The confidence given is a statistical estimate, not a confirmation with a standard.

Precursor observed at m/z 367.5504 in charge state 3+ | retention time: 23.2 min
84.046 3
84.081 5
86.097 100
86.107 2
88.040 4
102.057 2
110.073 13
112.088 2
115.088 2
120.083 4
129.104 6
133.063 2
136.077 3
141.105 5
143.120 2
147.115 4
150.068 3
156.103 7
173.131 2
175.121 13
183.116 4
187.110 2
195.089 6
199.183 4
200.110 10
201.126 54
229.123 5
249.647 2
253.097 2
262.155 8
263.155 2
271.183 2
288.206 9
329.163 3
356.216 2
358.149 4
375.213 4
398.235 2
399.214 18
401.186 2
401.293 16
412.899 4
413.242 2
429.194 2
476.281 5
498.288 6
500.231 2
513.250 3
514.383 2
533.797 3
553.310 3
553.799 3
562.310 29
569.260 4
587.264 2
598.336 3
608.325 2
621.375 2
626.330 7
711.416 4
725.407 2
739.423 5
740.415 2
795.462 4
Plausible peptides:
#1 GHYAASIIIR: very strong
Mods: none; Precursor error: +14.1 ppm; Share of listed intensity explained: 38%; Bond coverage: 7 of 9; Organism: Homo sapiens
Matched peaks:
- 175.121: y1
- 288.206: y2
- 401.293: y3
- 195.089: b2
- 429.194: b4
- 500.231: b5
- 587.264: b6
- 271.183: y2-NH3
- 86.097: immonium L/I
- 110.073: immonium H
- 112.088: immonium R-NH3
- 136.077: immonium Y

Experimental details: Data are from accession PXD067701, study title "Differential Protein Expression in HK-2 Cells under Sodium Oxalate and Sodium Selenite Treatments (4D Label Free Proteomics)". The sample is from Homo sapiens. Sample conditions: strain: HK-2; material: cells; treatment: sodium oxalate. Proteins were proteolysed with trypsin. Tandem mass spectra were obtained on Q Exactive by means of HCD fragmentation.